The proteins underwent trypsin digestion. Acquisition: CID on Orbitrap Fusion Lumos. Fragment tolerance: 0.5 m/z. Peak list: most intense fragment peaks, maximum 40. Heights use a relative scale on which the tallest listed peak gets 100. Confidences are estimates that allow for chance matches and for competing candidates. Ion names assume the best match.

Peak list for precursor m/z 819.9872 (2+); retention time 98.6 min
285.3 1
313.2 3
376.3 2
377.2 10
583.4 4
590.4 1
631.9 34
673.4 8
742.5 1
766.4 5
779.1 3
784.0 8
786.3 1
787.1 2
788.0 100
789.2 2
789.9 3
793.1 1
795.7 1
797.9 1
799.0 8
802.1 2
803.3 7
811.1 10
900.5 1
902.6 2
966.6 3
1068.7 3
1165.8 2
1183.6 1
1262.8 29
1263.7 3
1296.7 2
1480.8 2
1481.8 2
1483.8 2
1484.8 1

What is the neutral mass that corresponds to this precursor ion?
Neutral mass = 2 × (m/z − 1.00728) = 1637.960 Da.

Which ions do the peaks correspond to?
376.3 (y1 +K(tmt)), 673.4 (y4 +PSL), 1068.7 (y8), 1165.8 (y9 +P), 583.4 (y9^2+), 1262.8 (y10 +P), 631.9 (y10^2+), 377.2 (b1 +(tmt)-M(ox)), 966.6 (b7), 1263.7 (b10 +PSL), 811.1 (prec-H2O^2+)

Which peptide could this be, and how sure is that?
(tmt)-M(ox)PPPANLPSLK(tmt)
Estimated confidence: confident

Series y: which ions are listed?
y1, y4, y8, y9 and y10.